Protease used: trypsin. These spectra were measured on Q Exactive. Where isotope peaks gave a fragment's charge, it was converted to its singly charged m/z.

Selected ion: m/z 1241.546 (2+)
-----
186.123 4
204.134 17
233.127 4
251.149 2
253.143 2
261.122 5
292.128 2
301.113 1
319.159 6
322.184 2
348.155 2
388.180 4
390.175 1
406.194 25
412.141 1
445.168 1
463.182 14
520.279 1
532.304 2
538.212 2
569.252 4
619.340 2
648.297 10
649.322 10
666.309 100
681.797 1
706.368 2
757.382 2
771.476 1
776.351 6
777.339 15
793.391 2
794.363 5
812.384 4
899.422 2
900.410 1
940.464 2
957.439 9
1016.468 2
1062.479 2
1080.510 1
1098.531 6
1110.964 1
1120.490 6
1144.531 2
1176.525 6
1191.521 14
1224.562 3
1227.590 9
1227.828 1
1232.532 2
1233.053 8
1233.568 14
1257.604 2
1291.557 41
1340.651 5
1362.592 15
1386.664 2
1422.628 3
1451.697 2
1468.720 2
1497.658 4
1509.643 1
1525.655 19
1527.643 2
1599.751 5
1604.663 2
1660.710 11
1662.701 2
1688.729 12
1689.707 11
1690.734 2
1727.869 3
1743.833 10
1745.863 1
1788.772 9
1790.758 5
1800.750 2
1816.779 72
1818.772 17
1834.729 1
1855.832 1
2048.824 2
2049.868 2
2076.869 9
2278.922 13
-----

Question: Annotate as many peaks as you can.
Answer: y6+ at 666.309; b14+ at 1816.779; b10+ at 1291.557; y4+ at 406.194; b12+ at 1525.655; y2+ at 204.134; b11+ at 1362.592; y7-NH3+ at 777.339; y10+ at 1191.521; internal-PYSD at 463.182; b18+ at 2278.922; b13+ at 1688.729; a13+ at 1660.710; y6-H2O+ at 648.297; b5+ at 649.322; a14+ at 1788.772; y8+ at 957.439; b16+ at 2076.869; precursor-NH3++ at 1233.053; y9+ at 1120.490; y3+ at 319.159; y7-H2O+ at 776.351; b9+ at 1176.525; internal-PY at 261.122; y7+ at 794.363; y4-H2O+ at 388.180; y5+ at 569.252; y2-H2O+ at 186.123; internal-PY-CO at 233.127; b6+ at 812.384; a12+ at 1497.658; b7+ at 899.422; internal-YQ at 292.128; precursor-H2O++ at 1232.532; internal-PYS at 348.155; b8+ at 1062.479; b3-NH3+ at 390.175; b11++ at 681.797; b4+ at 520.279; internal-NDA at 301.113

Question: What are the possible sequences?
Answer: SYRLEYSYNDAYYQPYSDGK
Chance of being right: 99%
Runners-up: n/a

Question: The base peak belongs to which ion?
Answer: It is y6+ at m/z 666.309: the last 6 residues (PYSDGK), charge 1+.